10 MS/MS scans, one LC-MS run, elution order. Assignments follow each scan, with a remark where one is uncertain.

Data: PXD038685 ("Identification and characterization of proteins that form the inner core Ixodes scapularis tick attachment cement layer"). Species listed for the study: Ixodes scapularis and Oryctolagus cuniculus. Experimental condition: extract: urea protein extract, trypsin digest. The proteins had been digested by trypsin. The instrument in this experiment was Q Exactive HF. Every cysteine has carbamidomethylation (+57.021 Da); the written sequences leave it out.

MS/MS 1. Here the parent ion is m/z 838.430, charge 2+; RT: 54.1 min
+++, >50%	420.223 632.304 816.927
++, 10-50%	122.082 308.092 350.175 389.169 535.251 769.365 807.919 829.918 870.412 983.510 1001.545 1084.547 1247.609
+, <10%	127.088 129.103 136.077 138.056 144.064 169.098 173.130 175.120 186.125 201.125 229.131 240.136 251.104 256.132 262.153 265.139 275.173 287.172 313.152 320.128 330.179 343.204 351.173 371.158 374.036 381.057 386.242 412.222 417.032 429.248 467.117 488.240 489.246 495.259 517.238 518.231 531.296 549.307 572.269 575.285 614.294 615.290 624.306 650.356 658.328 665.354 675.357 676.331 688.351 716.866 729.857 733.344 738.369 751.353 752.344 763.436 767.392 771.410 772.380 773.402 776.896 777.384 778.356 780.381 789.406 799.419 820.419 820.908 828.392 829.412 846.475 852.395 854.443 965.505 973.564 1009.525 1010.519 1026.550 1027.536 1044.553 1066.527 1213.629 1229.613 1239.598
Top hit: VTGK[Carbamyl]YTLTHPDGTSR 50%; else [Carbamyl]-VTGKYTLTHPDGTSR 40%
Annotation for the first candidate: y6+ 632.304; y4+ 420.223; y8+ 870.412; y5+ 535.251; y10+ 1084.547; y11+ 1247.609; precursor-NH3++ 829.918; y7+ 769.365; y6-H2O+ 614.294; y1+ 175.120; b2+ 201.125; y7-H2O+ 751.353; b9-H2O+ 1026.550; y13++ 738.369; y5-H2O+ 517.238; b4+ 429.248; b9-NH3+ 1027.536; y11++ 624.306; b9+ 1044.553; y10-H2O+ 1066.527; int(K[Carbamyl]YTL) 549.307; a2+ 173.130; int(GK[Carbamyl]) 229.131; y14-NH3++ 780.381; int(TGK[Carbamyl]) 330.179; b6-NH3+ 676.331; int(PDGT) 371.158; b11-NH3+ 1239.598; y13-NH3++ 729.857; y7-NH3+ 752.344; b3-H2O+ 240.136; y8-H2O+ 852.395; y2+ 262.153; b4-NH3+ 412.222; b6-H2O+ 675.357; b5-NH3+ 575.285; Imm-Y 136.077

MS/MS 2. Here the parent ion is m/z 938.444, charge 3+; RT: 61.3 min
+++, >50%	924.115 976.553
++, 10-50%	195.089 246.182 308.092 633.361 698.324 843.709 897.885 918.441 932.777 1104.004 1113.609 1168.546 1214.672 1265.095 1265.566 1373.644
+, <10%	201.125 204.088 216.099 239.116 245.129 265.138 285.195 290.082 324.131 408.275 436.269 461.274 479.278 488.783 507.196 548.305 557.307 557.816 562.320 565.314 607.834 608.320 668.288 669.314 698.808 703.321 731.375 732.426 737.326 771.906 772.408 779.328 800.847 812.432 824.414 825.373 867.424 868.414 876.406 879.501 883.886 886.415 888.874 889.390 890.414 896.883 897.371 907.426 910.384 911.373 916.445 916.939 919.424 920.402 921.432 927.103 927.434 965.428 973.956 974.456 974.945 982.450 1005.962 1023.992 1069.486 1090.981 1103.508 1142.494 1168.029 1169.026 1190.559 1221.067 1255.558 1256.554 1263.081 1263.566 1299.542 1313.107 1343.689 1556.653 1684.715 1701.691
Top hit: IK[Carbamyl]GHECVDCEAQETHPFVATSQVK 80%; else [Carbamyl]-IKGHECVDCEAQETHPFVATSQVK 10%
Annotation for the first candidate: y9+ 976.553; precursor-NH3+++ 932.777; y6+ 633.361; y19++ iso1 1104.004; y11+ 1214.672; y10+ 1113.609; y2+ 246.182; y16++ iso1 916.939; y17++ iso1 974.456; y7+ 732.426; y5+ 562.320; y8+ 879.501; b5+ 608.320; y16++ 916.445; y12+ 1343.689; y20++ 1168.029; y14++ iso1 772.408; y10-H2O++ 548.305; b2+ 285.195; y19++ 1103.508; y14++ 771.906; b8+ 982.450; y9++ 488.783; y17++ 973.956; y4+ 461.274; b15-H2O++ 910.384; y22-NH3++ 1256.554; b18++ 1090.981; int(GHE) 324.131; b7+ 867.424; b8-NH3+ 965.428; y10++ 557.307; y16-H2O++ 907.426; y11++ 607.834; b9+ 1142.494; b4+ 479.278

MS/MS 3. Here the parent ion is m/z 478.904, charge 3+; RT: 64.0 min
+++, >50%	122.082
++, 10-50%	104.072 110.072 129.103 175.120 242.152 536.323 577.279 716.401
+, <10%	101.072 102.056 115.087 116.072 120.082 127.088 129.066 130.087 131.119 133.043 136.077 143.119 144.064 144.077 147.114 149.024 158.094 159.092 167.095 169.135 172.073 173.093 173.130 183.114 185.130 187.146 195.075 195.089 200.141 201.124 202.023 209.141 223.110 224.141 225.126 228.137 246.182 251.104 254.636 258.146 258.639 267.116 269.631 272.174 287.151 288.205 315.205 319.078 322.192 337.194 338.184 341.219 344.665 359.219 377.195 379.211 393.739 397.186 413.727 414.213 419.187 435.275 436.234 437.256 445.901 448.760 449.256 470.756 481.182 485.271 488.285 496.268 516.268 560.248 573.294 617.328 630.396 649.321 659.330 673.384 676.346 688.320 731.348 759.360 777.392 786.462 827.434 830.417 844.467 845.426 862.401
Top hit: [Carbamyl]-RVDYVADGHGFR 85%
Modified residues: carbamylation on the N-terminus; From protein: Cuticle protein, putative (IscW_ISCW016307, B7P5Q2); Position in protein: 50-61
Annotation: Imm-H 110.072; y1+ 175.120; b4+ 577.279; Imm-Y 136.077; y3+ 379.211; b3+ 414.213; y5+ 573.294; Imm-F 120.082; y5++ 287.151; y6+ 688.320; b5+ 676.346; y7+ 759.360; y4++ 258.639; y1-NH3+ 158.094; y4+ 516.268; y6++ 344.665; y2+ 322.192; b4-NH3+ 560.248; b3-NH3+ 397.186

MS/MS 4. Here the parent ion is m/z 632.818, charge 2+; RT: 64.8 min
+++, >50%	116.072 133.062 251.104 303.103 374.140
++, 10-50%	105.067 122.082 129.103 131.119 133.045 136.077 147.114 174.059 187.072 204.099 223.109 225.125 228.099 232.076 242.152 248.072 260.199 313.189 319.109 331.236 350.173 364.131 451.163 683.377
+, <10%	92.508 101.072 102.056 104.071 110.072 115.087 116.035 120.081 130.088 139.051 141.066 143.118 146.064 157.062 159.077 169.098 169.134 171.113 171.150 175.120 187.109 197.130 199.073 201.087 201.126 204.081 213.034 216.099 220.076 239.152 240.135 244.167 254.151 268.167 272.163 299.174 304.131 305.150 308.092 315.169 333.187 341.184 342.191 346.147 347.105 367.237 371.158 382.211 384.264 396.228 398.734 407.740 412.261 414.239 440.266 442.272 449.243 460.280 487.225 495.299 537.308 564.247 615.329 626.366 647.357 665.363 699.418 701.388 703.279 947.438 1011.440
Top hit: LQAVTTSLSCAN 99%
Modified residues: only the fixed ones; From protein: Ricinusin, putative (IscW_ISCW023901, B7QMQ5); Position in protein: 63-74; Termini: one end was not made by the enzyme
Annotation: y1+ 133.062; b2+ 242.152; b3+ 313.189; y2+ 204.099; y2-NH3+ 187.072; int(SCA) 319.109; Imm-C(cam) 133.045; y3+ 364.131; b7-H2O+ 683.377; y4+ 451.163; b2-NH3+ 225.125; b7+ 701.388; a4+ 384.264; b4+ 412.261; b5-H2O+ 495.299; Imm-Q 101.072; int(QAV) 299.174; y3-NH3+ 347.105; int(AVT) 272.163; int(AVT-H2O) 254.151; y5+ 564.247; y1-NH3+ 116.035

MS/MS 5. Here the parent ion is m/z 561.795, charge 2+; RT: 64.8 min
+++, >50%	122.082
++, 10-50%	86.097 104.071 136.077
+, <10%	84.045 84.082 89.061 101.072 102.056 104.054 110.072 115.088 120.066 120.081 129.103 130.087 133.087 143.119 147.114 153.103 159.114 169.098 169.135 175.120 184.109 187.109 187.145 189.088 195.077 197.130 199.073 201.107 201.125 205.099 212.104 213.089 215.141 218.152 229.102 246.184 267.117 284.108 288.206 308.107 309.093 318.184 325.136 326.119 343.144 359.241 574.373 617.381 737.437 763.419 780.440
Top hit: NPMYSK[Carbamyl]ALR 85%
Modified residues: carbamylation on K6
Annotation: Imm-L/I 86.097; Imm-Y 136.077; y6+ 780.440; y1+ 175.120; b2+ 212.104; b3-NH3+ 326.119; Imm-M 104.054; b2-NH3+ 195.077; y5+ 617.381; y3+ 359.241; b3+ 343.144; y2+ 288.206; y6-NH3+ 763.419; a2+ 184.109; b3-H2O+ 325.136

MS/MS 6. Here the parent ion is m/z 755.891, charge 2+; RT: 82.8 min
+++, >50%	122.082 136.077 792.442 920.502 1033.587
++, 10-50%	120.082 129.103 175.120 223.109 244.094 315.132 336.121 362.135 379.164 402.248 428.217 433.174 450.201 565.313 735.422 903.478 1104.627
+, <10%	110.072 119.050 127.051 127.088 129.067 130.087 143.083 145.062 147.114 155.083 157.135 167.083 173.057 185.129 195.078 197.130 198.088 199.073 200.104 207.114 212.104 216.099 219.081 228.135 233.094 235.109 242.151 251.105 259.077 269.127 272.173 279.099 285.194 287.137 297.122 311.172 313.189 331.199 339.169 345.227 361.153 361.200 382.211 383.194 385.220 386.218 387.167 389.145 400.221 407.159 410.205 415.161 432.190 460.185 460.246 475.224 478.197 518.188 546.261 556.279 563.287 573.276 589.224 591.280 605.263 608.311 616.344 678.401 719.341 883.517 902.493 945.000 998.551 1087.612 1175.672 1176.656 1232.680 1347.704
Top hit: YN[Deamidated]GAALQGGLYGGLR 99%
Modified residues: deamidation on N2; From protein: Uncharacterized protein (8025896, B7P7W2); Position in protein: 516-530
Annotation: y8+ 792.442; y9+ 920.502; Imm-Y 136.077; y10+ 1033.587; int(N[Deamidated]GAA) 315.132; y11+ 1104.627; int(N[Deamidated]GA) 244.094; y9-NH3+ 903.478; y5+ 565.313; y7+ 735.422; y4+ 402.248; y1+ 175.120; a4+ 379.164; b3+ 336.121; a5+ 450.201; a6+ 563.287; b5+ 478.197; int(GAA) 200.104; b2+ 279.099; int(N[Deamidated]G) 173.057; y6+ 678.401; int(LQ) 242.151; b4+ 407.159; int(N[Deamidated]G-CO) 145.062; y12+ 1175.672; int(ALQ) 313.189; b6-H2O+ 573.276; y13+ 1232.680; a2+ 251.105; b7+ 719.341; b5-H2O+ 460.185; y3+ 345.227; b6+ 591.280; int(GA) 129.067; y14+ 1347.704; int(AL) 185.129; b4-H2O+ 389.145; int(AA) 143.083; int(GGL) 228.135; y4-NH3+ 385.220; int(AL-CO) 157.135

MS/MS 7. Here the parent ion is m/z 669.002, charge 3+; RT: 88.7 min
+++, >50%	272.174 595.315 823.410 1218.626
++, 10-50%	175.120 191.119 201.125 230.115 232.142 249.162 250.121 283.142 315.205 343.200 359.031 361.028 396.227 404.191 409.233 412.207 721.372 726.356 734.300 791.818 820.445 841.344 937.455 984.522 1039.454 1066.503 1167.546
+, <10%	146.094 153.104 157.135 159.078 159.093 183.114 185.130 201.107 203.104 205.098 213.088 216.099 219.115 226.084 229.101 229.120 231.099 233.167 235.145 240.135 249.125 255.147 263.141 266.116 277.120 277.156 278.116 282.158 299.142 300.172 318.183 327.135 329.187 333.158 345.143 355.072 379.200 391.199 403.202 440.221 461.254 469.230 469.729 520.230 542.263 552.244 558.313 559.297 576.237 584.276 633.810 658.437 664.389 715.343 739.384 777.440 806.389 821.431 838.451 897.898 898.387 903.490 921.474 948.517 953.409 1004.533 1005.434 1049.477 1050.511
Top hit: [Carbamyl]-QKLYYVTENPMWHPR 50%; else QK[Carbamyl]LYYVTENPMWHPR 40%
Annotation for the first candidate: y6+ 823.410; y2+ 272.174; y4+ 595.315; y3+ 409.233; y7+ 937.455; b2-NH3+ 283.142; y6++ 412.207; b3-NH3+ 396.227; y5+ 726.356; b5-H2O+ 721.372; y1+ 175.120; y9+ 1167.546; int(LY-CO) 249.162; int(VT) 201.125; y8+ 1066.503; b6-H2O+ 820.445; int(YY-CO) 299.142; b5+ 739.384; b4-NH3+ 559.297; b4-H2O+ 558.313; int(YY) 327.135; int(YV-CO) 235.145; int(TE) 231.099; b6-NH3+ 821.431; int(LY) 277.156; Imm-W 159.093; int(TEN) 345.143; int(LYY) 440.221; int(PM-CO) 201.107; int(YV) 263.141; b2+ 300.172; y10++ 633.810; int(VT-H2O) 183.114; y6-NH3+ 806.389; y8-NH3+ 1049.477; b2-H2O+ 282.158; y9++ 584.276; int(TE-H2O) 213.088; y7++ iso1 469.729; int(PMWH) 552.244; y7++ 469.230; y11++ 715.343; b6+ 838.451; y2-NH3+ 255.147; int(TE-CO) 203.104; int(PM) 229.101

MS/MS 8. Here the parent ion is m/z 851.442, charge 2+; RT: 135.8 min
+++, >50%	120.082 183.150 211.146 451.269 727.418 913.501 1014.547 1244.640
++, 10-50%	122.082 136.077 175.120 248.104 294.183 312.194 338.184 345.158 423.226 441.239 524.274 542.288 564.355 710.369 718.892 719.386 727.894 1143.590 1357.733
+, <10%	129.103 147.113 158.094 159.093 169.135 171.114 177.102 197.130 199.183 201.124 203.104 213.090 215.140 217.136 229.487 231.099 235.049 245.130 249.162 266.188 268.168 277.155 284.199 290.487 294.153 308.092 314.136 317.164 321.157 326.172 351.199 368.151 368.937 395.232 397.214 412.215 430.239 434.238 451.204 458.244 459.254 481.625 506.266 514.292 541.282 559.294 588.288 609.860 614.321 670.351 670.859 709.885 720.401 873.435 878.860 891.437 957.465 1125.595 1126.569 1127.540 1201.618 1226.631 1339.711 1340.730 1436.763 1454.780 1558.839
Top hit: [Carbamyl]-GFPLTETWYILYR 90%
Modified residues: carbamylation on the N-terminus; From protein: Salivary lipocalin (IscW_ISCW003336, B7PAK0); Position in protein: 39-51
Annotation: y9+ 1244.640; Imm-F 120.082; int(PL-CO) 183.150; y7+ 1014.547; y5+ 727.418; y3+ 451.269; y6+ 913.501; int(PL) 211.146; y8+ 1143.590; b3+ 345.158; y2+ 338.184; int(PLT-H2O) 294.183; y4+ 564.355; y1+ 175.120; int(PLT) 312.194; b2+ 248.104; y11-NH3++ 719.386; y10+ 1357.733; y11-H2O++ 718.892; y11++ 727.894; int(PLTE) 441.239; int(PLTET) 542.288; Imm-Y 136.077; y11+ 1454.780; y9-H2O+ 1226.631; b5-H2O+ 541.282; b4+ 458.244; b5+ 559.294; int(TWY) 451.204; y3-NH3+ 434.238; int(LT) 215.140; a3+ 317.164; y2-NH3+ 321.157; y8-NH3+ 1126.569; y10-H2O+ 1339.711; int(TE) 231.099; y11-H2O+ 1436.763; int(YI) 277.155; y10-NH3++ 670.859; int(YI-CO) 249.162; Imm-W 159.093; int(TE-CO) 203.104; y1-NH3+ 158.094; int(TE-H2O) 213.090; int(LT-H2O) 197.130; int(FP-CO) 217.136; int(FP) 245.130

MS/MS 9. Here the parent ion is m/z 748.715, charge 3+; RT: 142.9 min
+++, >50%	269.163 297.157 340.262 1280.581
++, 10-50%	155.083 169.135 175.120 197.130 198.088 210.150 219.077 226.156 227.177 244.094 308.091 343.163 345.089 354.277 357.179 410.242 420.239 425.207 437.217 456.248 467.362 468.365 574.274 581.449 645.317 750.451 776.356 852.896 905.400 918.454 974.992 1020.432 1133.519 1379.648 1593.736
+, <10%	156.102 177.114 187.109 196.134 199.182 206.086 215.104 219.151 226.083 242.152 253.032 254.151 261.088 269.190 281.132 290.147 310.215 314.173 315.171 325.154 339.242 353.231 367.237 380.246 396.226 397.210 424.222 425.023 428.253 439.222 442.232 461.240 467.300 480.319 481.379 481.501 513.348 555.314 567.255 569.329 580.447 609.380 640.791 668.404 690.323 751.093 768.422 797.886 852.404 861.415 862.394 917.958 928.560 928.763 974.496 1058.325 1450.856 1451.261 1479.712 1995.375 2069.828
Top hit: [Carbamyl]-GPVLIQDVVFLDEMAHFDR 85%
Modified residues: carbamylation on the N-terminus; From protein: Catalase (A0A4D5RXB2); Position in protein: 26-44
Annotation: b3+ 297.157; a3+ 269.163; y10+ 1280.581; b2+ 198.088; y8+ 1020.432; y9+ 1133.519; int(LI) 227.177; y11+ 1379.648; b4+ 410.242; int(PV-CO) 169.135; int(IQD) 357.179; y7+ 905.400; y4+ 574.274; y6+ 776.356; y5+ 645.317; y3+ 437.217; int(QDV) 343.163; int(QD) 244.094; y1+ 175.120; int(PV) 197.130; y14-NH3++ 852.896; int(IQDV) 456.248; y13+ 1593.736; int(DV) 215.104; int(DVV) 314.173; y14++ 861.415; int(IQ) 242.152; y15++ 917.958; int(LI-CO) 199.182; y10++ 640.791; y11++ 690.323; y16++ 974.496; y2+ 290.147; int(DVVF) 461.240; int(QDVV) 442.232; int(DV-CO) 187.109; int(PVL) 310.215; y14-H2O++ 852.404; y9++ 567.255

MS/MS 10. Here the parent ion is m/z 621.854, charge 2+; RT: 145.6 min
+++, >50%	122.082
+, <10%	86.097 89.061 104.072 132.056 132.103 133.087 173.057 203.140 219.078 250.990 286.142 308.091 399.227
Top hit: [Carbamyl]-ELIEIISGAAAL 40%
Annotation: Imm-L/I 86.097; b1+ 173.057; b2+ 286.142; y2+ 203.140; y1+ 132.103; b3+ 399.227